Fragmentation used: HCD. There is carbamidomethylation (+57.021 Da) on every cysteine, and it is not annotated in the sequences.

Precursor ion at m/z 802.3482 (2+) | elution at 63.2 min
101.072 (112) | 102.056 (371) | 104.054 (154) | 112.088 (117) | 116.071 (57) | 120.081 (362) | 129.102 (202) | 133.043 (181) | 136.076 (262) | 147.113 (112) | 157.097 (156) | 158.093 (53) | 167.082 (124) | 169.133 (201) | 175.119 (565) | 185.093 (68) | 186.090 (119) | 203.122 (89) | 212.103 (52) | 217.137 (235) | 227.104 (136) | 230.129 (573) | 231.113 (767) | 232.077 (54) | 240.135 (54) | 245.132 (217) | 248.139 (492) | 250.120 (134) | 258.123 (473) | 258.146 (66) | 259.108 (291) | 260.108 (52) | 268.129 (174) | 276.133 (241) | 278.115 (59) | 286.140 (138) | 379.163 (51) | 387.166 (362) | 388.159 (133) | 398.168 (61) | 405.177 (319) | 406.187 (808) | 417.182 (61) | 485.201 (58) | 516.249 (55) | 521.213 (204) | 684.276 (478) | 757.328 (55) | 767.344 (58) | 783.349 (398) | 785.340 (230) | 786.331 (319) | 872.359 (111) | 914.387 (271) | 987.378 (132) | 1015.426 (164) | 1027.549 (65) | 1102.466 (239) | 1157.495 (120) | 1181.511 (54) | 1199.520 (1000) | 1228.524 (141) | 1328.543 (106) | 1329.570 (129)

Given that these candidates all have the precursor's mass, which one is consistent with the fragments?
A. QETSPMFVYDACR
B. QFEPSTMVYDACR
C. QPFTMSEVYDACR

Option B, QFEPSTMVYDACR. b and y ions matched in the spectrum: 5 for A, 11 for B and 5 for C.

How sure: confident
Interpreted peaks:
y1 +R: 175.119
y3 +AC: 406.187
y4 +D: 521.213
y5 +Y: 684.276
y6 +V: 783.349
y7 +M: 914.387
y8 +T: 1015.426
y9 +S: 1102.466
y10 +P: 1199.520
b2 +QF: 276.133
b3 +E: 405.177
y1-NH3: 158.093
y10-H2O: 1181.511
b2-H2O: 258.123
b2-NH3: 259.108
b3-H2O: 387.166
b4-NH3: 485.201
a1: 101.072
a2: 248.139
int PS-CO: 157.097
int PS-H2O: 167.082
int PS: 185.093
int EP: 227.104
int AC: 232.077
int PST-H2O: 268.129
int PST: 286.140
int PSTM: 417.182
int PSTMV: 516.249
imm E: 102.056
imm M: 104.054
imm R-NH3: 112.088
imm F: 120.081
imm C(cam): 133.043
imm Y: 136.076